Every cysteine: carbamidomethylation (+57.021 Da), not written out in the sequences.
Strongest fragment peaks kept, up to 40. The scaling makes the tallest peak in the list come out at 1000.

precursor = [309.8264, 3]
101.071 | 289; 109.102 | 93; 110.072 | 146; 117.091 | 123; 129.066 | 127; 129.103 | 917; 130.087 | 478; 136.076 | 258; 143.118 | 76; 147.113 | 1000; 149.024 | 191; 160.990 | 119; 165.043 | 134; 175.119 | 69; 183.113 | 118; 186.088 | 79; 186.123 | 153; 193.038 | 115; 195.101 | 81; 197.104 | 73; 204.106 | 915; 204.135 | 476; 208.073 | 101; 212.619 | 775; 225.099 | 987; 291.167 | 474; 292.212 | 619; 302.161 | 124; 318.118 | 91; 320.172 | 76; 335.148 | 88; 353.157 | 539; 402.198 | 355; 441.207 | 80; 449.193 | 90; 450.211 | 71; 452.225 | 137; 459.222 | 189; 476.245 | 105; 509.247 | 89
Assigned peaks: 147.11 = y1+; 204.14 = y2+; 291.17 = y3+; 476.25 = y5+; 225.10 = b2+; 353.16 = b3+; 452.23 = b4+; 509.25 = b5+; 129.10 = y1-H2O+; 130.09 = y1-NH3+; 186.12 = y2-H2O+; 402.20 = y4-NH3+; 459.22 = y5-NH3+; 335.15 = b3-H2O+; 197.10 = a2+; 186.09 = GQ internal; 101.07 = imm Q; 110.07 = imm H
Peptide call: SHQVGQSGK (high, 99%)
Formula: C37H62N14O14
Intensity explained: 60%
Cleavages seen: 7 of 8
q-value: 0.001
Observed mass: 926.457 Da
Residues whose order the peaks leave open: S1-H2

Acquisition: The protease used was trypsin. The measurements used Q Exactive HF as the mass spectrometer and HCD for fragmentation.